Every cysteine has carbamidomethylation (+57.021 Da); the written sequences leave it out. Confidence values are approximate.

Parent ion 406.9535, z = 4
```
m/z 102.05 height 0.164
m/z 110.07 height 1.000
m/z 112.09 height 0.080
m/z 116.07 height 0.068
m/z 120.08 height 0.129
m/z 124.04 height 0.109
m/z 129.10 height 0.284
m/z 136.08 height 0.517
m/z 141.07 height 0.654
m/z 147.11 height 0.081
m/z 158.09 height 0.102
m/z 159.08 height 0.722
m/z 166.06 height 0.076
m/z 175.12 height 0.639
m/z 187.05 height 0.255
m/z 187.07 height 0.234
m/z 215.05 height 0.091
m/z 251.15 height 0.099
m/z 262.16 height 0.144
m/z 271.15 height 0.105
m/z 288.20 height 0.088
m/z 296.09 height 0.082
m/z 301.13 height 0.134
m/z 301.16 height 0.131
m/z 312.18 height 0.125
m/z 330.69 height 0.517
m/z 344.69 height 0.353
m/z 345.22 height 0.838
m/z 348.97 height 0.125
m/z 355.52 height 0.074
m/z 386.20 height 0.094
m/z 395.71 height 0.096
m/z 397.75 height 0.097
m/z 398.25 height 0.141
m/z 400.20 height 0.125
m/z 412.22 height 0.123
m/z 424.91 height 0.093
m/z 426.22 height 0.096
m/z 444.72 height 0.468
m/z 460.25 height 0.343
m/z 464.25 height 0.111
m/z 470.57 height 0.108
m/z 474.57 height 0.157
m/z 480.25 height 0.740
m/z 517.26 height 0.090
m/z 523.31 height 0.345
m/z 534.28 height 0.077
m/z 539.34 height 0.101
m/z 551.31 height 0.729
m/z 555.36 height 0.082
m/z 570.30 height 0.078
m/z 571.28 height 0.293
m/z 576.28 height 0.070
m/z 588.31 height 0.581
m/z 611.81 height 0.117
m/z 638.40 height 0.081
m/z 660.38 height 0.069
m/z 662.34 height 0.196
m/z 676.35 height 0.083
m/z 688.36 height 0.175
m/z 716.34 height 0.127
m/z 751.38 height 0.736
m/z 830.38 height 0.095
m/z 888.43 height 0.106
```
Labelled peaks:
102.05  Imm-E
110.07  Imm-H
112.09  Imm-R-NH3
136.08  Imm-Y
158.09  y(1)-NH3
159.08  a(2)
175.12  y(1)
187.07  b(2)
251.15  LH internal
288.20  y(2)
301.13  HY internal
301.16  SGR internal
345.22  y(3)
444.72  y(7)(2+)
460.25  y(4)
480.25  y(12)(3+)
570.30  y(5)-H2O
571.28  y(5)-NH3
588.31  y(5)
676.35  y(11)(2+)
751.38  y(6)
888.43  y(7)
Best hit: GESGRLHHYQDGIR - 99%
Mods: none
Molecular formula: C68H105N25O22
Theoretical neutral mass: 1623.7866 Da
Precursor mass error: -1.0 ppm
Explained intensity: 54%
Bonds covered: 9 of 13
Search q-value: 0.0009
Source protein: Probable E3 ubiquitin-protein ligase HERC1 (HERC1, Q15751)
Position in protein: 1698-1711

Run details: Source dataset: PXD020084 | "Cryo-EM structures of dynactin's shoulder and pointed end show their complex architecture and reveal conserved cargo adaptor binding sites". Sampled organism(s): Homo sapiens. Recorded for this sample: run type: fraction series; material: purified dynactin complex from brain; treatment: BS3 crosslinking; dose: 1.5 mM BS3; time: 2 hours crosslinking at 4 °C; extract: strong cation exchange crosslink enrichment; fraction: SCX fractions 24-27. Digestion of the proteins employed trypsin. MS/MS acquired on Orbitrap Fusion Lumos.